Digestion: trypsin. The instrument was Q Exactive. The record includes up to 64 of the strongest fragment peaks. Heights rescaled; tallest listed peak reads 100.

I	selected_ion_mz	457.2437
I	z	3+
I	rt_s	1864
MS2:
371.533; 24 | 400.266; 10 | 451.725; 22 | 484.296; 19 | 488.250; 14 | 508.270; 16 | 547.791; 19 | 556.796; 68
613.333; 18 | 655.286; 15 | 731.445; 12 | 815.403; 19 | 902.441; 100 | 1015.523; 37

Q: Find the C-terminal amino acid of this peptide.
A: Lysine, symbol K.

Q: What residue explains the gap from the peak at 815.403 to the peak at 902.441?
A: Gap 87.038: serine (S), residue mass 87.032.

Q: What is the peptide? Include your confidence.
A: LGSPLSW[Oxidation]EHVTK
Reliability: 0.90

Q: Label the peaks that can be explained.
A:
371.53 y9^3
451.73 y7^2
484.30 y4
508.27 y8^2
547.79 y9-H2O^2
556.80 y9^2
613.33 y5
815.40 y6
902.44 y7
1015.52 y8